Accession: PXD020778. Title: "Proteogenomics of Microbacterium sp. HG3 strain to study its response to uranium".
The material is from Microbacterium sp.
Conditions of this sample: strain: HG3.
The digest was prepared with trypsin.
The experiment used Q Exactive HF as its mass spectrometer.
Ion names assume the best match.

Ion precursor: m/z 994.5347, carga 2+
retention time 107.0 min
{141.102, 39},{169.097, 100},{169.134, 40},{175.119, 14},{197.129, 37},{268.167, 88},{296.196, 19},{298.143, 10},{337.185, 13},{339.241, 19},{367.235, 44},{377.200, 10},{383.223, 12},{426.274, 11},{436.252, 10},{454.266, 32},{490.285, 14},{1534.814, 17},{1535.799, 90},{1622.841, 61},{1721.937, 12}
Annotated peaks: 377.20 is y3 +TEK | 490.29 is y4 +I | 1534.81 is y14 | 169.10 is b2 +AP | 268.17 is b3 +V | 367.24 is b4 +V | 454.27 is b5 +S | 436.25 is b5-H2O | 141.10 is a2 | 339.24 is a4 | 426.27 is a5 | 169.13 is internal PV-CO | 197.13 is internal PV | 296.20 is internal PVV | 298.14 is internal PAE
Best candidate: APVVSPAEFTDAITVITEK
Match probability: 90%
Modifications: none | Molecular formula: C90H146N20O30 | Theoretical neutral mass: 1987.0514 Da | Mass error: +1.7 ppm | Residues whose order the peaks leave open: A1-P2, P6-V15, T17-K19